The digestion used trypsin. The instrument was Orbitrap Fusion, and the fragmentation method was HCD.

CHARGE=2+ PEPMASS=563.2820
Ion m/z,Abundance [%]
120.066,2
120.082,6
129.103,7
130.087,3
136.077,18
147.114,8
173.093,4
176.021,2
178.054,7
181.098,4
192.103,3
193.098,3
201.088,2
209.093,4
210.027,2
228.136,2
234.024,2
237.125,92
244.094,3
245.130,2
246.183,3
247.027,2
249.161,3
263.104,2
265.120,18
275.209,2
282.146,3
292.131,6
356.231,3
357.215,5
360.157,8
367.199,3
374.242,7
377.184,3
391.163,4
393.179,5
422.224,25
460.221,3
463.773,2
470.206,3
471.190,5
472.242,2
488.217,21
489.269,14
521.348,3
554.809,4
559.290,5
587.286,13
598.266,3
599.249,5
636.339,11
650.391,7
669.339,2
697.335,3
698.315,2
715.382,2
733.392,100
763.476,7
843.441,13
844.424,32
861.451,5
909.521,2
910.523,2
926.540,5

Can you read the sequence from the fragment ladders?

The precursor m/z of 563.2820 at charge 2+ translates to a neutral mass of 1124.549 Da.

The y series goes from the C-terminus, and its starting value is water plus a proton (19.018):
y1 147.114: +128.096 = K
y2 246.183: +99.069 = V
y3 374.242: +128.059 = Q
y4 489.269: +115.027 = D
y5 636.339: +147.070 = F
y6 733.392: +97.053 = P
y7 861.451: +128.059 = Q
Last y ion to whole peptide (MH+): 264.11 = a gap that could be T + Y

From the N-terminus, the b series, with one proton (1.007) as its origin:
b2 265.120: +264.113 = a gap that could be T + Y
b3 393.179: +128.059 = Q

Sequence with mass gaps: <gap 264.113>QPFDQVK.

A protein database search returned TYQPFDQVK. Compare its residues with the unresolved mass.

TY accounts for the 264.113 gap (calc. 264.111).
Calculated mass 1124.550 Da; observed 1124.549 Da.

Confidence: 0.99
Fragment annotation: imm F = 120.082 | y1-H2O = 129.103 | y1-NH3 = 130.087 | imm Y = 136.077 | y1 = 147.114 | internal QV = 228.136 | a2 = 237.125 | internal DQ = 244.094 | internal PF = 245.130 | y2 = 246.183 | internal FD = 263.104 | b2 = 265.120 | internal YQ = 292.131 | y3-H2O = 356.231 | y3-NH3 = 357.215 | internal PFD = 360.157 | y6^2+ = 367.199 | y3 = 374.242 | internal FDQ = 391.163 | b3 = 393.179 | y7-H2O^2+ = 422.224 | y4-NH3 = 472.242 | internal QPFD = 488.217 | y4 = 489.269 | internal PFDQV = 587.286 | y5 = 636.339 | y6-H2O = 715.382 | y6 = 733.392 | y7-H2O = 843.441 | y7-NH3 = 844.424 | y7 = 861.451